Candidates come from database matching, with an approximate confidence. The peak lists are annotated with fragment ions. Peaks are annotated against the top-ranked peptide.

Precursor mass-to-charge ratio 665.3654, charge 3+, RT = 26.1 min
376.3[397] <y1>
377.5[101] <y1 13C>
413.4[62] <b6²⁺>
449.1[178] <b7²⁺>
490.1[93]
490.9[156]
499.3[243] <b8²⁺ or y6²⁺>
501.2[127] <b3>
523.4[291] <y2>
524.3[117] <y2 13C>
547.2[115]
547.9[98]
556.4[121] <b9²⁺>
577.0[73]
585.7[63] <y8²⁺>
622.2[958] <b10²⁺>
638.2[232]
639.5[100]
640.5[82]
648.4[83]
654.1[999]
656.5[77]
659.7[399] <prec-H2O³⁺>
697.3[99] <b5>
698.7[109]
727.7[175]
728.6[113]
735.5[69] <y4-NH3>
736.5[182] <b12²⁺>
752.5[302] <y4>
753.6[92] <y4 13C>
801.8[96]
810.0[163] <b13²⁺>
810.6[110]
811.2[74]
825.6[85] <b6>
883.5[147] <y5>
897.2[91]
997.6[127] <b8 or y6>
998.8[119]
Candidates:
1) [+229.1629]-IGTPVQATNMNDFK[+229.1629], 99%
Precursor mass error: +1.8 ppm
Share of listed intensity explained: 59%
Backbone bonds with an ion: 8 of 13
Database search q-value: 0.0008
Source protein: Thioredoxin-like protein 1 (TXNL1, O43396)
Measured neutral mass: 1993.074 Da
Cleavage: one end was not made by the enzyme
Order not fixed by the main ion series: I1-T3, P4-V5, T8-N9, N11-D12

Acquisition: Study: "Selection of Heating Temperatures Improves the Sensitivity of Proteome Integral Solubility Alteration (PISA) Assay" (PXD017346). Species: Homo sapiens. Conditions of this sample: material: cell line lysate. enzyme=trypsin. The spectra come from Orbitrap Fusion, and fragmentation was by CID. Low-resolution MS/MS; allow 0.5 m/z on fragment masses.